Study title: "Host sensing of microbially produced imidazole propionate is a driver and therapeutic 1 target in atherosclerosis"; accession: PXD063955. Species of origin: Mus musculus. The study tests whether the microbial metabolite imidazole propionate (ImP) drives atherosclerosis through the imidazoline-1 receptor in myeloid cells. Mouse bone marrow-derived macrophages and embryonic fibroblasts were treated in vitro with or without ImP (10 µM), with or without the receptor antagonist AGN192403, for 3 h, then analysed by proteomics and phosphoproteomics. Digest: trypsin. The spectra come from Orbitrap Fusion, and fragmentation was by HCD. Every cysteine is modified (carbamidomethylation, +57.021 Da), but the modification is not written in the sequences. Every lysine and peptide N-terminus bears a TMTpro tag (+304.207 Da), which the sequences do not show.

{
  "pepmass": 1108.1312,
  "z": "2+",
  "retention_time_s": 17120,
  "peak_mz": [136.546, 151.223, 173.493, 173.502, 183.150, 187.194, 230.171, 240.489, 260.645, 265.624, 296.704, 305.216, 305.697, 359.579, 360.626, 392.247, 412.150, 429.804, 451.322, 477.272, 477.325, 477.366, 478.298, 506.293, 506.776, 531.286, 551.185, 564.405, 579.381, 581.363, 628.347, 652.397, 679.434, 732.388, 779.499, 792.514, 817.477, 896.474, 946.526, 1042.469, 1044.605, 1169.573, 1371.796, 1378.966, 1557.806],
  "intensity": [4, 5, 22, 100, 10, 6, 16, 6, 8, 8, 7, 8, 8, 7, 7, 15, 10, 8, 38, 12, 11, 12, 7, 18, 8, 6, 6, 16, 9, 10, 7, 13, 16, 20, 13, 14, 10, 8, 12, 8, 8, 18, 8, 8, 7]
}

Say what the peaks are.
451.322 = y(1) +K, 579.381 = y(2) +Q, 779.499 = y(4) +SI, 392.247 = b(1) +S, 506.293 = b(2) +N, 732.388 = b(4) +PE, 946.526 = b(6) +LT, 478.298 = a(2), 305.216 = cleaved tag

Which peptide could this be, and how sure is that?
SNPELTTLFESIQK
Match confidence: firm, 99%
Could also be: none

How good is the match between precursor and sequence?
Computed m/z 1108.1269, giving +3.9 ppm error.

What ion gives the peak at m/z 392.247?
The peak at m/z 392.247 belongs to b(1), i.e. the first residue (S), charge 1+.

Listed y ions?
y1, y2 and y4.

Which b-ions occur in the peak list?
b1, b2, b4 and b6.